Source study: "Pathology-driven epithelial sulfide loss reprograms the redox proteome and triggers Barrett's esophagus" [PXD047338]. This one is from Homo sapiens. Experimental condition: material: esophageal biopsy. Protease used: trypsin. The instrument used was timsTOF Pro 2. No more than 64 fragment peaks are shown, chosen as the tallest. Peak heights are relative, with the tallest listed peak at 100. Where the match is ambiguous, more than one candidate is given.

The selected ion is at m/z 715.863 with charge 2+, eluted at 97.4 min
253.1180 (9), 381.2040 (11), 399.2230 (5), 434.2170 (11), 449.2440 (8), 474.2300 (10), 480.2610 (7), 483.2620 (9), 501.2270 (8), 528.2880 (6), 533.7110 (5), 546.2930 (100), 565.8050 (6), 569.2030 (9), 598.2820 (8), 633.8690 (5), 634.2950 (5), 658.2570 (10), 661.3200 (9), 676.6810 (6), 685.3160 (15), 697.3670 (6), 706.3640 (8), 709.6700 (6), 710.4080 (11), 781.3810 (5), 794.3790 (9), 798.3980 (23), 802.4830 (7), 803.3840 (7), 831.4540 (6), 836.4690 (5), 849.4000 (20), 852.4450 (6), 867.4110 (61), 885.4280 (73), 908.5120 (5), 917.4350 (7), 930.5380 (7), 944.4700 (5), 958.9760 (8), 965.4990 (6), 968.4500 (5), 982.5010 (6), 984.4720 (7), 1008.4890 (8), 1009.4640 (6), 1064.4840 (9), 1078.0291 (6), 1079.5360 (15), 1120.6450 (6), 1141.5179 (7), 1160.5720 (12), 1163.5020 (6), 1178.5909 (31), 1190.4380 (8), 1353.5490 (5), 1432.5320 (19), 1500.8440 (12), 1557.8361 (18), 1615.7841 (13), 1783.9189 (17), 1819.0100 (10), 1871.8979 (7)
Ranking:
#1 SPITGNDLSPPVSF | very high, 99%
PTMs: none
Monoisotopic mass: 1429.7089 Da
Matched intensity: 46%
Backbone bonds with an ion: 7 of 13
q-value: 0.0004
Protein's organism: Homo sapiens
Measured neutral mass: 1429.711 Da
Peptide ends: one end was not made by the enzyme
Order taken from the database: S1-T4, G5-D7, S13-F14
Assigned peaks:
* 546.2930 = y5
* 885.4280 = b9
* 867.4110 = b9-H2O
* 1178.5909 = b12
* 798.3980 = b8
* 1079.5360 = b11
* 685.3160 = b7
* 253.1180 = y2
* 598.2820 = PITGND internal
* 449.2440 = y4
* 528.2880 = y5-H2O
* 781.3810 = b8-NH3
* 399.2230 = b4